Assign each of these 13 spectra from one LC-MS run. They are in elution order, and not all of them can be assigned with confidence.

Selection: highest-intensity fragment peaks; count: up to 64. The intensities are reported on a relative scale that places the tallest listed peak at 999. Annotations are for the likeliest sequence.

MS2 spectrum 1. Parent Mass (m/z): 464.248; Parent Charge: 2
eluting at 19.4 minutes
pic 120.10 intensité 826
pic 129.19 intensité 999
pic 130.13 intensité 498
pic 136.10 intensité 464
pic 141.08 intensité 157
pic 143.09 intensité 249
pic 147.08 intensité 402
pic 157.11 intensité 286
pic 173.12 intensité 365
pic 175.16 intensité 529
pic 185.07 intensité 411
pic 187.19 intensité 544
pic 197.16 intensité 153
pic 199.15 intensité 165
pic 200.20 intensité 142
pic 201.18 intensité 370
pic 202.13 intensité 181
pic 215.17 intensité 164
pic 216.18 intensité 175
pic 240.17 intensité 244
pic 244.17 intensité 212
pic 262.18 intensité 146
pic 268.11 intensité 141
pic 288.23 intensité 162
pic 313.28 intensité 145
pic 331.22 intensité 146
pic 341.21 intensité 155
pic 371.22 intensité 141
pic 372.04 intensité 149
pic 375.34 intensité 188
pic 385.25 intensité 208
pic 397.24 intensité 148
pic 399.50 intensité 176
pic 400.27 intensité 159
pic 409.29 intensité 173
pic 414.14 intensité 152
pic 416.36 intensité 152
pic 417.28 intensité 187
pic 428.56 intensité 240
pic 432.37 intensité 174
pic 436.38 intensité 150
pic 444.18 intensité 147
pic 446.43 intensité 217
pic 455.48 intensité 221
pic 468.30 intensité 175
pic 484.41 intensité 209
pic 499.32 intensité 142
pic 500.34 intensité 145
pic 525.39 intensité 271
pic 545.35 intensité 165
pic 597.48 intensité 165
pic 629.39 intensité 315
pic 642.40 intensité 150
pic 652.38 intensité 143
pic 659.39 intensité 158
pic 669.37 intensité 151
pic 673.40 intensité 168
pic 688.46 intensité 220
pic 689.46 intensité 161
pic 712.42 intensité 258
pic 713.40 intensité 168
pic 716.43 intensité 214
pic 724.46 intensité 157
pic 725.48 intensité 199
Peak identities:
129.19 → y1-H2O
147.08 → y1
199.15 → b2-H2O
313.28 → b3-H2O
331.22 → b3
397.24 → y3
444.18 → b4
455.48 → precursor-H2O^2
484.41 → y4
597.48 → y5
Peptide call: (+42.01)-SSNLSHLK, low, 50%

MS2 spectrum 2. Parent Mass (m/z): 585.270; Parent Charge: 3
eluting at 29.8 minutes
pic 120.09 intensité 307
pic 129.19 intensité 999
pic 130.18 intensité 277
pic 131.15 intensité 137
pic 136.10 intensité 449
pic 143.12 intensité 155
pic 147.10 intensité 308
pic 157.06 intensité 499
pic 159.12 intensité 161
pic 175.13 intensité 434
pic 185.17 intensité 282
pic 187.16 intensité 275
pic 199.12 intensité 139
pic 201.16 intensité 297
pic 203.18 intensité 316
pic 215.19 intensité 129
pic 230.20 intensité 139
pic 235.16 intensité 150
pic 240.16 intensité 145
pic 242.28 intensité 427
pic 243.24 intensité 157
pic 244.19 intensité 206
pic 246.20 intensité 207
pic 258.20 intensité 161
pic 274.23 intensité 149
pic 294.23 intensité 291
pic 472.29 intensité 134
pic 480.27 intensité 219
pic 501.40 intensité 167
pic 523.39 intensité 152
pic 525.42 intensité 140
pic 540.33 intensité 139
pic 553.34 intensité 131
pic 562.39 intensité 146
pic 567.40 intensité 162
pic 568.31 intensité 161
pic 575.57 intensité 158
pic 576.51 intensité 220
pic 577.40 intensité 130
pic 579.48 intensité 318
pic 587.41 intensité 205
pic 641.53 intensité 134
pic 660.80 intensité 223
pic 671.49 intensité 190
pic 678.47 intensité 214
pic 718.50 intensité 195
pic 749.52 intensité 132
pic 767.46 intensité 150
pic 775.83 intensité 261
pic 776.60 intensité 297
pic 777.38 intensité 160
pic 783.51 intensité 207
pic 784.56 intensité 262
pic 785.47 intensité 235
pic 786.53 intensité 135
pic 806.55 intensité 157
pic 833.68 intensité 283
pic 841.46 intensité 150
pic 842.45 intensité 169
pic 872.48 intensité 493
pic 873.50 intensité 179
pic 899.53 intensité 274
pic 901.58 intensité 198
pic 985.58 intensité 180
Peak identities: none made
Peptide call: unassigned

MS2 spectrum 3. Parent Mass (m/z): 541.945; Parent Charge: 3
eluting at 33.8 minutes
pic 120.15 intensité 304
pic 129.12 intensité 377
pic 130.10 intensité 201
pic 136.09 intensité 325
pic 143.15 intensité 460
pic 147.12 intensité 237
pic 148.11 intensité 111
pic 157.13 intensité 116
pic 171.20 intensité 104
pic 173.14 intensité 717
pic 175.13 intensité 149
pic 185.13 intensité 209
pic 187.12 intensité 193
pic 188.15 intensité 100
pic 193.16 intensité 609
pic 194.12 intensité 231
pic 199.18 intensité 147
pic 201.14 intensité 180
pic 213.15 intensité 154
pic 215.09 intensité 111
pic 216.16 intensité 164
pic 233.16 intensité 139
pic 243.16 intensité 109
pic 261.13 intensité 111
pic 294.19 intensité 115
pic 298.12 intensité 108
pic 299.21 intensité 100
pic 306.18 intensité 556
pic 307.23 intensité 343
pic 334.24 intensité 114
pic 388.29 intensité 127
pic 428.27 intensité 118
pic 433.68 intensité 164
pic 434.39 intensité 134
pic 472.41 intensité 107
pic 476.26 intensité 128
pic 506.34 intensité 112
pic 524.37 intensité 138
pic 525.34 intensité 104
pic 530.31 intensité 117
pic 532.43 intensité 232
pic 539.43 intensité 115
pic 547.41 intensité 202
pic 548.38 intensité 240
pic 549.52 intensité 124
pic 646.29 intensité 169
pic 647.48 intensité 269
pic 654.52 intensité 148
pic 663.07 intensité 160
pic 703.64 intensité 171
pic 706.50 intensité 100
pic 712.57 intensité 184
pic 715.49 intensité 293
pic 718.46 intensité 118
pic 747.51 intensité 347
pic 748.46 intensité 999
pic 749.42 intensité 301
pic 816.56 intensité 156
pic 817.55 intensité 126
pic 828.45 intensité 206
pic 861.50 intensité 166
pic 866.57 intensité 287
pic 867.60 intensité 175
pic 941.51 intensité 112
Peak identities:
129.12 → y1-H2O
136.09 → imm Y
147.12 → y1
173.14 → a2
201.14 → b2
243.16 → y2-NH3
388.29 → y3
712.57 → y12^2
715.49 → y6
816.56 → y7
Peptide call: SLEADYETAQQKIK, fairly high, 85%
Matched intensity: 20%
Order not fixed by the main ion series: S1-L2, E3-E7, A9-Q11, K12-I13

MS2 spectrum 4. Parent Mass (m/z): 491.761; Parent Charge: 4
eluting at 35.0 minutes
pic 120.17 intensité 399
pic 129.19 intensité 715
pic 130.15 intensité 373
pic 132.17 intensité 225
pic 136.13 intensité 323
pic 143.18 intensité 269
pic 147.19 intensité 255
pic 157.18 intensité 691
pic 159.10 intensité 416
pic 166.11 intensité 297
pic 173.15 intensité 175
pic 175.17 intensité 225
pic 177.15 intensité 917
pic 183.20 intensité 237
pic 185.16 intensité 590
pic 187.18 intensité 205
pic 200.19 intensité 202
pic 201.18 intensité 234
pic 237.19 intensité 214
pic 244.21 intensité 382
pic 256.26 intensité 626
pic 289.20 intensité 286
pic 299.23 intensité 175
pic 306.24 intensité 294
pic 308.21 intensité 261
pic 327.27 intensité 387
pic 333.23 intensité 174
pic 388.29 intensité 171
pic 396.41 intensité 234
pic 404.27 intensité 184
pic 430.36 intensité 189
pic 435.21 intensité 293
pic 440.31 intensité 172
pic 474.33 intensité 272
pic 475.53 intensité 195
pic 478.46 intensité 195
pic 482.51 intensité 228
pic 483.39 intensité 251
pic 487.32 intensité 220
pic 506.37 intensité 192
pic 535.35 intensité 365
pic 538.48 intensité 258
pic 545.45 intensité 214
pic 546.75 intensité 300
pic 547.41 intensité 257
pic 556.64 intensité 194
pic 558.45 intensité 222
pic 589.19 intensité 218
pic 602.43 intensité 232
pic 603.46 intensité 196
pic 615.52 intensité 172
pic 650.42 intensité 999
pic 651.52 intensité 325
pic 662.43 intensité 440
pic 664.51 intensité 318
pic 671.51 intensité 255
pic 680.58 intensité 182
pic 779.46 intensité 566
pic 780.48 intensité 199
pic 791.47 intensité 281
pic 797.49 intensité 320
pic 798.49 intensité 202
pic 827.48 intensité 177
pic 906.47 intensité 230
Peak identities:
129.19 → y1-H2O
147.19 → y1
157.18 → a2
159.10 → imm W
185.16 → b2
396.41 → y8^2
435.21 → b4 or y12^3
506.37 → b5
546.75 → y10^2
556.64 → y16^3
662.43 → b7
680.58 → y13^2
791.47 → y8
906.47 → y9
Peptide call: AIIHAVGPIWDGGSKGEEK, high, 99%
Matched intensity: 26%
Order not fixed by the main ion series: A1-I2, H4-A5, P8-I9, G12-E18

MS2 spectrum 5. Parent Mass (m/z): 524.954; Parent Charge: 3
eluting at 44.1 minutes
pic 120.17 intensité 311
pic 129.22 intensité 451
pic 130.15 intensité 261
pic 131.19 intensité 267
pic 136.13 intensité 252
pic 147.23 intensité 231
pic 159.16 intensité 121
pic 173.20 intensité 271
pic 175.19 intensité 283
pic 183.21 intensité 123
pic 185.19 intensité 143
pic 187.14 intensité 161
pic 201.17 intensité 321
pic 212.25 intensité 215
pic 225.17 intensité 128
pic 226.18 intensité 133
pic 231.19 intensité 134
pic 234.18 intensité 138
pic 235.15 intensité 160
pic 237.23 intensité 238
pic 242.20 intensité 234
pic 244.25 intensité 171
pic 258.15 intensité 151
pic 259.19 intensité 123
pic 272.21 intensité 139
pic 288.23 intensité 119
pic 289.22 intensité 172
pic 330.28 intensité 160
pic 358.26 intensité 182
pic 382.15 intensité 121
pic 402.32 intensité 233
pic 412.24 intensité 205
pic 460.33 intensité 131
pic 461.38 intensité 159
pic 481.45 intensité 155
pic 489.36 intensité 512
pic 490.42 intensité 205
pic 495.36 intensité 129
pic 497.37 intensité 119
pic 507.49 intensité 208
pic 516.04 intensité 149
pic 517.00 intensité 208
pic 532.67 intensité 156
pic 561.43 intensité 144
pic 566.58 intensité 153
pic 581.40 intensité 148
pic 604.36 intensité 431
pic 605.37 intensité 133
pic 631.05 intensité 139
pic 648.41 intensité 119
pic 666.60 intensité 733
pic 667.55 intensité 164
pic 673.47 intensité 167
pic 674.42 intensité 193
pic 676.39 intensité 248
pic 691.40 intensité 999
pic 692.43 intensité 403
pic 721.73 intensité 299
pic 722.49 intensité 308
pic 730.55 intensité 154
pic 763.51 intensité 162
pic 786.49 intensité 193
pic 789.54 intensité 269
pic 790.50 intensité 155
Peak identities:
129.22 → y1-H2O
147.23 → y1
225.17 → b2-NH3
242.20 → b2
460.33 → y4
517.00 → y9^2
566.58 → y10^2
631.05 → y11^2
666.60 → y12^2
676.39 → y6
730.55 → y13^2
789.54 → y7
790.50 → y7 isotope
Peptide call: LQAEVDKLSEALEK, high, 99%
Matched intensity: 23%
Order not fixed by the main ion series: D6-K7, S9-E10, A11-E13

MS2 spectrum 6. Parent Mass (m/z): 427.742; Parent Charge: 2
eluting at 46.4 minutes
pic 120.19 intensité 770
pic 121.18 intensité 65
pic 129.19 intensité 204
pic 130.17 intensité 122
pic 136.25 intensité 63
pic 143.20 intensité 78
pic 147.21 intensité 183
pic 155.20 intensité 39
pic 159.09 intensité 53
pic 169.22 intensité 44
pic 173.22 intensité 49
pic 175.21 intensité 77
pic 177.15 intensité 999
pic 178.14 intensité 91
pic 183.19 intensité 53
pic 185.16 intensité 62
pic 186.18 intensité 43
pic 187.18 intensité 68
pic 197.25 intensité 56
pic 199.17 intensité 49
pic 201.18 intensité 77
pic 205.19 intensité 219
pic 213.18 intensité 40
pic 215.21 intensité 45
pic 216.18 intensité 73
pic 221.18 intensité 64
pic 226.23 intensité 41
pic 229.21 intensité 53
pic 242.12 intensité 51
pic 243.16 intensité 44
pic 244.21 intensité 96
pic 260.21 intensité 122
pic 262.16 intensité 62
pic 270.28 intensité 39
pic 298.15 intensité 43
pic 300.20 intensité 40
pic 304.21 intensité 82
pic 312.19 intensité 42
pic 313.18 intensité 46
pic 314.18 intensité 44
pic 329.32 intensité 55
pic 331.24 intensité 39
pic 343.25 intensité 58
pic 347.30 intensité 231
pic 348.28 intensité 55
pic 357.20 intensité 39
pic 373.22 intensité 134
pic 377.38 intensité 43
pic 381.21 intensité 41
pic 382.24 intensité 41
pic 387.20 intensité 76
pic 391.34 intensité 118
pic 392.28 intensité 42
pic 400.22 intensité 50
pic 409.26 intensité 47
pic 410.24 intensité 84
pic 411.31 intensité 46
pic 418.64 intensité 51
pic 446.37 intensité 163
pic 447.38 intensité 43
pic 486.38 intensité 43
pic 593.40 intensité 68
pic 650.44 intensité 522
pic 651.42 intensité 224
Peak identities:
120.19 → imm F
129.19 → y1-H2O
147.21 → y1
177.15 → a2
187.18 → b2-H2O
205.19 → b2
244.21 → b3-H2O
260.21 → y2
262.16 → b3
329.32 → y3-H2O
347.30 → y3
409.26 → b4
446.37 → y4
447.38 → y4 isotope
593.40 → y5
650.44 → y6
651.42 → y6 isotope
Peptide call: GFGFVSLK, fairly high, 95%
Matched intensity: 60%
Order not fixed by the main ion series: G1-F2

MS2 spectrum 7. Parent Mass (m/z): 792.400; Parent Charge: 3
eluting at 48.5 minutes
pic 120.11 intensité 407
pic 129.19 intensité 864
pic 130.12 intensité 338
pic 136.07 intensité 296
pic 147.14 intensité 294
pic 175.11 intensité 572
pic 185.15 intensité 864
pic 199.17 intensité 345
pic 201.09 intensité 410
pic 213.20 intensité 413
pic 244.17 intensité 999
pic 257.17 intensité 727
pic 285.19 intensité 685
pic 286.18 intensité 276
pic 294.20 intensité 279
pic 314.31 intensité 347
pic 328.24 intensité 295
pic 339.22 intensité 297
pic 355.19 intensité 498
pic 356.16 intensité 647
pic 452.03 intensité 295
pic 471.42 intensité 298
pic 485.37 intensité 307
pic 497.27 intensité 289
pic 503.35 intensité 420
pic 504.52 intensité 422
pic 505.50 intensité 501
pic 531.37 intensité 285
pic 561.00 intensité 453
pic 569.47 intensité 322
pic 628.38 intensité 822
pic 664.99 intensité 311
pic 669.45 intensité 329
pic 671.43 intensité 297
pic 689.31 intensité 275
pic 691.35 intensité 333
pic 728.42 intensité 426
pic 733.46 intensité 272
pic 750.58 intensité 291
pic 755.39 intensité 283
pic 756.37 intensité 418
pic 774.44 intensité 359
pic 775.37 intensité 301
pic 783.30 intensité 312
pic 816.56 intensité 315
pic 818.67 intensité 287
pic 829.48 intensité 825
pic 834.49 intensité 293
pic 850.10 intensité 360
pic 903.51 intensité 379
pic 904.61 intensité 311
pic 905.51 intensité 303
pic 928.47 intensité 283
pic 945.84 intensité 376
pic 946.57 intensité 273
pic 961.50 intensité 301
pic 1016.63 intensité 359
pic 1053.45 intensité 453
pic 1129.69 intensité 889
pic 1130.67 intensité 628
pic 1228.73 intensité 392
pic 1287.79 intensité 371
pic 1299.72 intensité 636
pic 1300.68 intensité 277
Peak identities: none made
Peptide call: no reliable match

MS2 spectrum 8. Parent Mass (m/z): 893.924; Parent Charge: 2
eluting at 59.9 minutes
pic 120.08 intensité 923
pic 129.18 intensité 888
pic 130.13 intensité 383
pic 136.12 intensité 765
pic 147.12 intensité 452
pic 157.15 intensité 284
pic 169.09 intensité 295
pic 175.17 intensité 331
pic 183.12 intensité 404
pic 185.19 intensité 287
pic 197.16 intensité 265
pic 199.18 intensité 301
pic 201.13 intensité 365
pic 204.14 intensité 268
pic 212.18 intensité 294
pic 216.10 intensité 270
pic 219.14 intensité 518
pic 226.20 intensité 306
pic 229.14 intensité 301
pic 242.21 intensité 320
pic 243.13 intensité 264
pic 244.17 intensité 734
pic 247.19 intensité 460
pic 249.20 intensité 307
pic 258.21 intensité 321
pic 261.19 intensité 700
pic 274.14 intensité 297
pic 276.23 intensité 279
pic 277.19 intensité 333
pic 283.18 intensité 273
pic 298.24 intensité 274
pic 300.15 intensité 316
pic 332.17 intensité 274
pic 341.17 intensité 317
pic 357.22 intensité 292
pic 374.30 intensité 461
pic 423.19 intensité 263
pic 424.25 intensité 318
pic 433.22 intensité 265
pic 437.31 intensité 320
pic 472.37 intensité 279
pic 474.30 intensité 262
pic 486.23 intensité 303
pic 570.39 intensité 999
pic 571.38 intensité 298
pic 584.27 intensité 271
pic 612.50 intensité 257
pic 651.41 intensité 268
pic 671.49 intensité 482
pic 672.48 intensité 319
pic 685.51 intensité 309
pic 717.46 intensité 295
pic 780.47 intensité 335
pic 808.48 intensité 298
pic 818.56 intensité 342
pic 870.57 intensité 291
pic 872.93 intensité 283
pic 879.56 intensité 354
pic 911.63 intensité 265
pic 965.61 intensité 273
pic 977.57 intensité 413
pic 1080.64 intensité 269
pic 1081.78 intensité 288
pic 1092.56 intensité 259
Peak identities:
120.08 → imm F
129.18 → y1-H2O
147.12 → y1
219.14 → a2
229.14 → b2-H2O
247.19 → b2
261.19 → y2
357.22 → y3-NH3
374.30 → y3
433.22 → b4
474.30 → y8-H2O^2
570.39 → y5
571.38 → y5 isotope
671.49 → y6
818.56 → y7
965.61 → y8
1080.64 → y9
Peptide call: VFEGNC(+57.02)DFFTPVINK, high, 99%
Matched intensity: 35%
Order not fixed by the main ion series: V1-F2, E3-G4, N5-C6, P11-V12

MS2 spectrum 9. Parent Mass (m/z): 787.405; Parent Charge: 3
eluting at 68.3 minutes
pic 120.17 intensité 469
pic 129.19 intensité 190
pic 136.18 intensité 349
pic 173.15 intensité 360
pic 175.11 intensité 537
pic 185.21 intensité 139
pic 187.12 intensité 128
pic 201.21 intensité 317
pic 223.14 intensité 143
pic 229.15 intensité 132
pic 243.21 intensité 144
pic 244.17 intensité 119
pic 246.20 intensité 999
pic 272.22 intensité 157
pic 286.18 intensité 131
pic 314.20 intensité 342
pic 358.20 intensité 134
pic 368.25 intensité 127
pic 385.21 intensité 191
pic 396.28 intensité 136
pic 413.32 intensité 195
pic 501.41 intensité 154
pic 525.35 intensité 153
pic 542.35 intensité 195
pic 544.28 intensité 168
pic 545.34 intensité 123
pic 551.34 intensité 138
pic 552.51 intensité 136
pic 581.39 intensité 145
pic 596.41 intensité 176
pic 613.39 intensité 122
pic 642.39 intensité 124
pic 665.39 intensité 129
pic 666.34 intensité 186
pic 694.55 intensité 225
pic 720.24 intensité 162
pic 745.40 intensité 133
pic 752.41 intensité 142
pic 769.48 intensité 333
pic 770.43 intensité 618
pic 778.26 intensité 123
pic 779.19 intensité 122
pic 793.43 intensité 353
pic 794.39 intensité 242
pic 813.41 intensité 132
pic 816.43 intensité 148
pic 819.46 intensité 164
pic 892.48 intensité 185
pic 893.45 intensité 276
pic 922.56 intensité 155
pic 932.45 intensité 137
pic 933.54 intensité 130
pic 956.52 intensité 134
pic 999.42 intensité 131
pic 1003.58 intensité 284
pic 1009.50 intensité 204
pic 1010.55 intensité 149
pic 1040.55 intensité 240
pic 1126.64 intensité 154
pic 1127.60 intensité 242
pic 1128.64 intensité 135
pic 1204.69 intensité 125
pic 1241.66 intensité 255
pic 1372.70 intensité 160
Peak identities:
120.17 → imm F
136.18 → imm Y
581.39 → y5
694.55 → y6
720.24 → b6 or b14^2
793.43 → y7
819.46 → b7
922.56 → y8
932.45 → b8
999.42 → b19^2
1009.50 → y9
1010.55 → y9 isotope
1204.69 → b12
Peptide call: KYELGEVLGSGAFSEVIFASEK, high, 99%
Matched intensity: 21%
Order not fixed by the main ion series: K1-V7, G9-A12, F18-A19, S20-K22

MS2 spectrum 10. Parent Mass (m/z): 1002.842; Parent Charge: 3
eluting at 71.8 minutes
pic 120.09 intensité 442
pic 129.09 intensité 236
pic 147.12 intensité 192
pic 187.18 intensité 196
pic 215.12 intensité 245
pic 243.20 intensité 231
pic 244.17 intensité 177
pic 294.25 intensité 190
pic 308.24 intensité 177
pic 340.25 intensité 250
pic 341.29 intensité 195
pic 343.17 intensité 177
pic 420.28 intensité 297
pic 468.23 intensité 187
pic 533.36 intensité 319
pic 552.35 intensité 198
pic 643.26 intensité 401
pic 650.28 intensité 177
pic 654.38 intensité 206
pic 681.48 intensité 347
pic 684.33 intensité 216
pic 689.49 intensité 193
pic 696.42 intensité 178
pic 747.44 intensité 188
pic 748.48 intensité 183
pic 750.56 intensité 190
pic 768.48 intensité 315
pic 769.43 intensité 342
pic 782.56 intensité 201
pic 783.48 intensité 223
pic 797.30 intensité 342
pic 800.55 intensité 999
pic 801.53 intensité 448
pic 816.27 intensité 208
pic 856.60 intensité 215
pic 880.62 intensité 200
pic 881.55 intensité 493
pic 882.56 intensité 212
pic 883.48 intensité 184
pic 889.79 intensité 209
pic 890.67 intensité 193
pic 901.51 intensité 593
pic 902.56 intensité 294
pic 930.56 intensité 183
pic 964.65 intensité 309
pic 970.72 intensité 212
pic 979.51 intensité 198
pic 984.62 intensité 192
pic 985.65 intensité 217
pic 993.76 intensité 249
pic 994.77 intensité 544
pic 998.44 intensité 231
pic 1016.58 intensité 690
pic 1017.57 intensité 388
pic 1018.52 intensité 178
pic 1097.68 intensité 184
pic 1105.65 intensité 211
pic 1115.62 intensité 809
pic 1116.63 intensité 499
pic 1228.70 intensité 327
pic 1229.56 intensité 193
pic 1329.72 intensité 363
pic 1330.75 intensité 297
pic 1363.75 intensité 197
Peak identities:
120.09 → imm F
129.09 → y1-H2O
147.12 → y1
308.24 → b2
420.28 → y4
468.23 → b3
533.36 → y5
684.33 → b5
797.30 → b6
800.55 → y8
801.53 → y8 isotope
901.51 → y9
902.56 → y9 isotope
998.44 → y10-H2O
1016.58 → y10
1017.57 → y10 isotope
1105.65 → y21^2
1115.62 → y11
1116.63 → y11 isotope
1228.70 → y12
1229.56 → y12 isotope
1329.72 → y13
1330.75 → y13 isotope
Peptide call: FC(+57.02)C(+57.02)SELPNKVLESITIVDTPGILSGEK, high, 99%
Matched intensity: 48%
Order not fixed by the main ion series: F1-C2, S4-E5, P7-I14, P20-I22, S24-E26

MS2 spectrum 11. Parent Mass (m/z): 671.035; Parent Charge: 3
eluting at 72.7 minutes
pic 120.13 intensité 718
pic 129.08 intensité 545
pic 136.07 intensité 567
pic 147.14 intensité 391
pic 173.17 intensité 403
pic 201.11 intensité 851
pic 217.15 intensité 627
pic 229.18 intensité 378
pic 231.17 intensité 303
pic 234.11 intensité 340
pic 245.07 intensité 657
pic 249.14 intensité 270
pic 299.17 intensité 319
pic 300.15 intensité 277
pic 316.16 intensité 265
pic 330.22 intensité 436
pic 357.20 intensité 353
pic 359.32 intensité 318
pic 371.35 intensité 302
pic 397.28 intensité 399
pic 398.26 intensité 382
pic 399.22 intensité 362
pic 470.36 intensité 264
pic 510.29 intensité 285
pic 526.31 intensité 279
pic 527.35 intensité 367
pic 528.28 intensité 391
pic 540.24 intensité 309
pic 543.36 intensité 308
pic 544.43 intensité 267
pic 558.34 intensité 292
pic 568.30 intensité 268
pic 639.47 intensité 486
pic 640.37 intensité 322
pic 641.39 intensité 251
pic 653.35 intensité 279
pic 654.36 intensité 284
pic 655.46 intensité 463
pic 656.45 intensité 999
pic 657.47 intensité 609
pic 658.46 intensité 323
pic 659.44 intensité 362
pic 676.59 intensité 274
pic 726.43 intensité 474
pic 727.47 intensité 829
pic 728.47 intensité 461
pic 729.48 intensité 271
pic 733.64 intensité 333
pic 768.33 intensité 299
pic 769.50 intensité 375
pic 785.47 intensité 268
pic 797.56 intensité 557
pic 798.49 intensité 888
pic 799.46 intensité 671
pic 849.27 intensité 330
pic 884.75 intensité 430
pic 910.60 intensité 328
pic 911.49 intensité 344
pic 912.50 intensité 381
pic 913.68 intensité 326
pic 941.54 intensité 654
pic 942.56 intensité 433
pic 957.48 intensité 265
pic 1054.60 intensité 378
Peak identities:
129.08 → y1-H2O
147.14 → y1
217.15 → a2
245.07 → b2
316.16 → b3
470.36 → b9-H2O^2
656.45 → y6
733.64 → y14^2
785.47 → y7
941.54 → y9
942.56 → y9 isotope
957.48 → b9
1054.60 → y10
Peptide call: DEATEIGKLLGVEPLLGEK, high, 99%
Matched intensity: 23%
Order not fixed by the main ion series: D1-E2, T4-E5, I6-L9, G11-V12, P14-E18

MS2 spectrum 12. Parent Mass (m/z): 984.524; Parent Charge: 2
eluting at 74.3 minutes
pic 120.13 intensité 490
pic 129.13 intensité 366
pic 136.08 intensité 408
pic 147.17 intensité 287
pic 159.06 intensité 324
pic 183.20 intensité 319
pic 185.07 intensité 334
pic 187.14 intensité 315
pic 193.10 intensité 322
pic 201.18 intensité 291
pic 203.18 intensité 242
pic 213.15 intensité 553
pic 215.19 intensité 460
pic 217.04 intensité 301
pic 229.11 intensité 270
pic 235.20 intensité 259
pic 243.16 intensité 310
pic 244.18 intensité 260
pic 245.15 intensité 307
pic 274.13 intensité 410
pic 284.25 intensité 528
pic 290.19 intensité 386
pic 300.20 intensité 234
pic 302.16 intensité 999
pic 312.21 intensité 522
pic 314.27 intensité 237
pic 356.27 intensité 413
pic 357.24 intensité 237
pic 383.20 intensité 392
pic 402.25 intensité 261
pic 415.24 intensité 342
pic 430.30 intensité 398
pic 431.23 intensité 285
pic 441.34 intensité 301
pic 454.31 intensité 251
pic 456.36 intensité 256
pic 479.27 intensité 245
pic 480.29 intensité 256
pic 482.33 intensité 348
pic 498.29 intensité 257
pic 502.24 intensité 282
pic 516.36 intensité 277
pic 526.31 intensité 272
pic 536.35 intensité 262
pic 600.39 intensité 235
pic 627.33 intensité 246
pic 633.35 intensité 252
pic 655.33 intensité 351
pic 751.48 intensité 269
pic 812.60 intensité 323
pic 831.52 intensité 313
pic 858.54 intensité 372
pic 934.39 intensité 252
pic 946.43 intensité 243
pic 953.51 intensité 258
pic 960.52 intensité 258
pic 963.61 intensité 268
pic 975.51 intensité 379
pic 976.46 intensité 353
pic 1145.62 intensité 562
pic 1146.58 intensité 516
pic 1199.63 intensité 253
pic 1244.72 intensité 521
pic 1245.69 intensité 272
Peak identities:
129.13 → y1-H2O
147.17 → y1
159.06 → imm W
201.18 → y2-NH3
215.19 → a2
243.16 → b2
312.21 → a3
479.27 → y9-H2O^2
526.31 → a5
536.35 → b5-H2O
1145.62 → y11
1146.58 → y11 isotope
1244.72 → y12
1245.69 → y12 isotope
Peptide call: ELPDVAVVGISNWALDAAK, low, 60%

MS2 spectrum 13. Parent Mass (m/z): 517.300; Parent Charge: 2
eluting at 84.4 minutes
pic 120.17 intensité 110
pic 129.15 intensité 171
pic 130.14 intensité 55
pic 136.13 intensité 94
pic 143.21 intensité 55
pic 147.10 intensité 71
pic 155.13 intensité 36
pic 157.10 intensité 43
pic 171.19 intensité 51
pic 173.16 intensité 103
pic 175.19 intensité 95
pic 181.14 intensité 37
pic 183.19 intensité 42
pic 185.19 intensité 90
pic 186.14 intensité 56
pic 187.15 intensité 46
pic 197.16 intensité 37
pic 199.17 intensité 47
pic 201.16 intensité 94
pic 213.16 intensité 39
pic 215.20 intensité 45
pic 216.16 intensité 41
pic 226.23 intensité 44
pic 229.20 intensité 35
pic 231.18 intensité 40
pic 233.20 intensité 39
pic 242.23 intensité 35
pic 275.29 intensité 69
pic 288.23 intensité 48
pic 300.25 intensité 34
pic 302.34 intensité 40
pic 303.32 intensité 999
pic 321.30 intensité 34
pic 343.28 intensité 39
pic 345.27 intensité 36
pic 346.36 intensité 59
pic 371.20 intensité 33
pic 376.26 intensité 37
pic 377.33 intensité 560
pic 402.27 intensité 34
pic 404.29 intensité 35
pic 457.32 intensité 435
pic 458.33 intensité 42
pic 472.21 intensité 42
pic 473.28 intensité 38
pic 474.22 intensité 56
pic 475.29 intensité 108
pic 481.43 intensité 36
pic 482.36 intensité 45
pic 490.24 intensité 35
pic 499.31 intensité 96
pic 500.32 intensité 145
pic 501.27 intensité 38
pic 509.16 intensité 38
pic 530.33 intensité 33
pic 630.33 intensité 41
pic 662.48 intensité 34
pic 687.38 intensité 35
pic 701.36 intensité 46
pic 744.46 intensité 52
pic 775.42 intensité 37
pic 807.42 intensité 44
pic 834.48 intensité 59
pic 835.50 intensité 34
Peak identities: none made
Peptide call: unknown

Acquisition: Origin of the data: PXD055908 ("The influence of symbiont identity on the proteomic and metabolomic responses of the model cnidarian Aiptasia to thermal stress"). Sample organism: Exaiptasia diaphana. The study asks how the identity of the dinoflagellate symbiont (native Breviolum minutum versus non-native Symbiodinium microadriaticum or Durusdinium trenchii) shapes the host proteome and metabolome response of the anemone Aiptasia to heat stress. Inoculated anemones were kept at control temperature or ramped to 32 °C, with 5 replicate jars per symbiont and temperature, and the host fraction was analysed. Recorded for this sample: material: host tissue fraction (symbionts removed). Proteins were digested with trypsin. Data were collected with HCD fragmentation on Orbitrap Fusion Lumos. Fragment tolerance: 0.5 m/z.